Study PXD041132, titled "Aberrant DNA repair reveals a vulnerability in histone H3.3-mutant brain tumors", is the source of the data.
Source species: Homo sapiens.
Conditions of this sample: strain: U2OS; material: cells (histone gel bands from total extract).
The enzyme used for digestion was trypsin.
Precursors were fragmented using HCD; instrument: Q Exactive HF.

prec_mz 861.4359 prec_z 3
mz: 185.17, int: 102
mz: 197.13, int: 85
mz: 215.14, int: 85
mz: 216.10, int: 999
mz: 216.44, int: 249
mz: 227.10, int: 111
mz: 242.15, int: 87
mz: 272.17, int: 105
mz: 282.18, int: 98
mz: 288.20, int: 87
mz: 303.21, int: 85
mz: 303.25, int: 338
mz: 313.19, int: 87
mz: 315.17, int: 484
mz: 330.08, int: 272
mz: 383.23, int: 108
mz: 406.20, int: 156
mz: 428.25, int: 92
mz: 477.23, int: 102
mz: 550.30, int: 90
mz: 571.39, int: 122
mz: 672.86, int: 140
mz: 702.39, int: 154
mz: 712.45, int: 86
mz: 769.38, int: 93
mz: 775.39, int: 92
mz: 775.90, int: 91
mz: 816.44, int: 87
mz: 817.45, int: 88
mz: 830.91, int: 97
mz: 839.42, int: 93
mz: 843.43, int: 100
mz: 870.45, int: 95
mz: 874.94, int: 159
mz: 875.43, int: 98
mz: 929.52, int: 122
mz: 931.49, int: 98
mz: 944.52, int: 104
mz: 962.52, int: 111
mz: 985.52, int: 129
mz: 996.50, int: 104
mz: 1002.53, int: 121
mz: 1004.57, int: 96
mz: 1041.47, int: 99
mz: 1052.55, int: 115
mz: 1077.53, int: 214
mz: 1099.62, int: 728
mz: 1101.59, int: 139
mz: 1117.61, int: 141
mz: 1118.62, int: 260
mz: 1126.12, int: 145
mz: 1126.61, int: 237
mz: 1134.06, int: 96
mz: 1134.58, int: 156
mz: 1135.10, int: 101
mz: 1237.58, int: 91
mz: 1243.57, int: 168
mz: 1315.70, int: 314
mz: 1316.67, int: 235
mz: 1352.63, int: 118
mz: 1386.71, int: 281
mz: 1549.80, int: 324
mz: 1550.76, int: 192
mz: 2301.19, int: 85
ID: TNVLYELAQYASEPSEQELLRK at M+1
Assignment confidence: 0.45
Other possibilities: TNVLYELAQ[Deamidated]YASEPSEQELLRK, probability 0.05
Either deamidation, or the instrument picked a heavier isotope.
Peak labels (best match):
mz,ion
303.21,y2+
1099.62,y9+
550.30,y9++
1315.70,y11+
1386.71,y12+
1549.80,y13+
775.39,y13++
839.42,y14++
874.94,y15++
931.49,y16++
1077.53,y18++
1134.06,y19++
216.10,b2+
315.17,b3+
428.25,b4+
985.52,y8-NH3+
830.91,y14-NH3++
227.10,int(EP)
313.19,int(LAQ)
406.20,int(LYE)